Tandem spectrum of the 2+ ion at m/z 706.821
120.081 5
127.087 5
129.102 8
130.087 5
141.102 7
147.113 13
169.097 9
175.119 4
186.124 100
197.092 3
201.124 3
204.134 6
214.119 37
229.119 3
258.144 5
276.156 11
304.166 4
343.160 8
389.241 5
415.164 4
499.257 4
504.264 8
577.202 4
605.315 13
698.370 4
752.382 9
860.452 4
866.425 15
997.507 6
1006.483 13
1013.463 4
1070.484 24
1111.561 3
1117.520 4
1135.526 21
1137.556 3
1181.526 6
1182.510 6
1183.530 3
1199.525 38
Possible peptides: {"NVEGM[Oxidation]NFTDIEK": 0.99}
Mods: oxidation on M5 | Calculated monoisotopic mass: 1411.6289 Da | Bond coverage: 10 of 11 | Observed mass: 1411.627 Da | Stretches of unproven order: N1-V2
Labelled peaks:
120.081 5 immonium F
127.087 5 ?
129.102 8 y1-H2O
130.087 5 y1-NH3
141.102 7 ?
147.113 13 y1
169.097 9 ?
175.119 4 ?
186.124 100 a2
197.092 3 b2-NH3
201.124 3 internal VE-CO
204.134 6 ?
214.119 37 b2
229.119 3 internal VE
258.144 5 y2-H2O
276.156 11 y2
304.166 4 ?
343.160 8 b3
389.241 5 y3
415.164 4 ?
499.257 4 ?
504.264 8 y4
577.202 4 ?
605.315 13 y5
698.370 4 ?
752.382 9 y6
860.452 4 ?
866.425 15 y7
997.507 6 ?
1006.483 13 y9-CH4SO
1013.463 4 y8
1070.484 24 y9
1111.561 3 ?
1117.520 4 ?
1135.526 21 y10-CH4SO
1137.556 3 ?
1181.526 6 ?
1182.510 6 ?
1183.530 3 ?
1199.525 38 y10
Likely co-fragmented peptide: GVFLHTDAAQAVGK (2+), giving 204.13 = y2 | 304.17 = b3 | 860.45 = y9 | 997.51 = y10 | 1111.56 = b11

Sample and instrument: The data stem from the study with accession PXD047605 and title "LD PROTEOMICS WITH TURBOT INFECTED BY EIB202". Sampled organism(s): Scophthalmus maximus. Sample conditions: material: liver lipid droplets; time: 48 hours post-injection; treatment: PBS injection (control). Digestion protease: trypsin. MS instrument: Q Exactive HF | fragmentation: HCD.